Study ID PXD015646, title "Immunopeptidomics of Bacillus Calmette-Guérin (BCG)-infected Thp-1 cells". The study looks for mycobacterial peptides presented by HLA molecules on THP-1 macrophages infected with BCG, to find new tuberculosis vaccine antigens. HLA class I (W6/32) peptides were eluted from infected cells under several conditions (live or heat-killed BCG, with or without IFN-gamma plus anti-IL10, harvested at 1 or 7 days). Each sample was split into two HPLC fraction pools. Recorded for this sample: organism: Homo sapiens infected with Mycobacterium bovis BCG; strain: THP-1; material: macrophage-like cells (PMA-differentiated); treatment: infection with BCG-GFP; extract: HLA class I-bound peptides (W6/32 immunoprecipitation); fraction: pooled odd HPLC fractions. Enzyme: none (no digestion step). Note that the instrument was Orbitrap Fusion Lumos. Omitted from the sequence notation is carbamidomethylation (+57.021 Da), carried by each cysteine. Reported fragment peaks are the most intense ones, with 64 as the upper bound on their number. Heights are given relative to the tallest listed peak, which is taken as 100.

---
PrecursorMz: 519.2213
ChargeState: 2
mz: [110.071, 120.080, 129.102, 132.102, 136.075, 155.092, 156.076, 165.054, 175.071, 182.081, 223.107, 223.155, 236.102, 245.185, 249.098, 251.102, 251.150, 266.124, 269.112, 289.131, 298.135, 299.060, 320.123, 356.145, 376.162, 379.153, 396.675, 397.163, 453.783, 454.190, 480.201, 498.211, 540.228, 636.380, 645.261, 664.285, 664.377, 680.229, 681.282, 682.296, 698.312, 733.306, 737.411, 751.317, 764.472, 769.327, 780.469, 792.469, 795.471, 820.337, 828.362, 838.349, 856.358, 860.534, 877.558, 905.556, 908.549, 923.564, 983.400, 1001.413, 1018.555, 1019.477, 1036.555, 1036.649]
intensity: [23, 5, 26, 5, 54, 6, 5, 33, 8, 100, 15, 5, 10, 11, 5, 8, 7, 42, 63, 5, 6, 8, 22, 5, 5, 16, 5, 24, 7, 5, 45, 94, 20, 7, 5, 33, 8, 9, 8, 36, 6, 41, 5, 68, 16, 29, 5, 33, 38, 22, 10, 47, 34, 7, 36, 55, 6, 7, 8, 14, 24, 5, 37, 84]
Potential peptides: {"HQMTPSSSY": "high"}
Mods: none
Precursor error: -0.3 ppm
Matched intensity: 54%
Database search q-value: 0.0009
Observed mass: 1036.428 Da
Stretches of unproven order: H1-Q2
Ion assignments: 182.081: y1, 498.211: b4, 751.317: b7-18, 269.112: y2, 136.075: imm. Y, 838.349: b8-18, 480.201: b4-18, 266.124: b2, 682.296: b6, 856.358: b8, 664.285: b6-18, 769.327: b7, 397.163: b3, 110.071: imm. H, 540.228: y5, 379.153: b3-18, 828.362: a8, 175.071: internal-SS, 251.102: y2-18, 298.135: b5^2, 289.131: b5-18^2, 249.098: b2-17, 356.145: y3, 376.162: b7-18^2